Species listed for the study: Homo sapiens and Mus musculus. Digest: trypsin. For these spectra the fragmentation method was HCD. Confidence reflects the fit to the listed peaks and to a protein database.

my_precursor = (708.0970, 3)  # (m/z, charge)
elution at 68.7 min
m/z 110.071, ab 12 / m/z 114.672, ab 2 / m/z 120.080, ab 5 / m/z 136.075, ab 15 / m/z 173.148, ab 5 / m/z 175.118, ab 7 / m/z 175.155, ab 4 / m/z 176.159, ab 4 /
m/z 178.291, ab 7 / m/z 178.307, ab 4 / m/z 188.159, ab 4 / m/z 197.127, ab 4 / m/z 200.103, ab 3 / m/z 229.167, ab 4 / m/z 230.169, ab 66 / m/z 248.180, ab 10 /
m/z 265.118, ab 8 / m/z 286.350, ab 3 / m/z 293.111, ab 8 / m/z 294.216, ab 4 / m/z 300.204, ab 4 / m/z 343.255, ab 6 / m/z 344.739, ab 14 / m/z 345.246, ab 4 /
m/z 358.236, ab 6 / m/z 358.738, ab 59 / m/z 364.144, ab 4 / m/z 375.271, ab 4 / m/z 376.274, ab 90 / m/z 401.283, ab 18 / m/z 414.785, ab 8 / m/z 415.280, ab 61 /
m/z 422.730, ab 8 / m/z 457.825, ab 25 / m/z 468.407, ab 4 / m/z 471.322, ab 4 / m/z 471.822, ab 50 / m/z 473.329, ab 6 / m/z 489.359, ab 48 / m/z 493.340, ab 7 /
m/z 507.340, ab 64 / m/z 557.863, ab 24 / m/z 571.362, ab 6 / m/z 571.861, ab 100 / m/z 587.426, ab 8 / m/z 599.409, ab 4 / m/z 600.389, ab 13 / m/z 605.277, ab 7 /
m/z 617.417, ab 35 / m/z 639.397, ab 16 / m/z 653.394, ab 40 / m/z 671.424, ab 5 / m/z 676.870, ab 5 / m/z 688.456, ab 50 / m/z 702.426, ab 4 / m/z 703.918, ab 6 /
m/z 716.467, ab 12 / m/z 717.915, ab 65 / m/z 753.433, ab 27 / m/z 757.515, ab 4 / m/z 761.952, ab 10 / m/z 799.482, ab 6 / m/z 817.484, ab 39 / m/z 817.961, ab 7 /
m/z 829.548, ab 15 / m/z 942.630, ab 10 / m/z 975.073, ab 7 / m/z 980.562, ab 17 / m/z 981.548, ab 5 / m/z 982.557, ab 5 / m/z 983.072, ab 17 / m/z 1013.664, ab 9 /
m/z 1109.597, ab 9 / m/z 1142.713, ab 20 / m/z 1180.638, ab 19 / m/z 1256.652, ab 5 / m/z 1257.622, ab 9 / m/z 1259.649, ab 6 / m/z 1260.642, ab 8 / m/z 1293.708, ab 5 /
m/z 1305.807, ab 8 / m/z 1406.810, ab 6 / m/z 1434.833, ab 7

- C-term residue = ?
  Lysine [K].

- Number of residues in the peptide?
  The peptide has 12 residues.

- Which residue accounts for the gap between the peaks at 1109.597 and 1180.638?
  Spacing 71.041 -> alanine (A), residue mass 71.037.

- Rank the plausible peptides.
  [+229.1629]-K[+229.1629]EIIAEYEAQIK[+229.1629] - almost certain, 99%

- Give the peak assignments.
  376.27: y1
489.36: y2
617.42: y3
688.46: y4
817.48: y5
980.56: y6
1109.60: y7
1180.64: y8
1293.71: y9
1406.81: y10
587.43: b1
294.22: b1^2
716.47: b2
358.74: b2^2
829.55: b3
415.28: b3^2
942.63: b4
471.82: b4^2
1013.66: b5
507.34: b5^2
1142.71: b6
571.86: b6^2
653.39: b7^2
1434.83: b8
717.92: b8^2
753.43: b9^2
599.41: y3-H2O
600.39: y3-NH3
671.42: y4-NH3
799.48: y5-H2O
702.43: precursor-NH3^3
200.10: internal-AQ
265.12: internal-EY-CO
293.11: internal-EY
136.08: Imm-Y
230.17: intact tag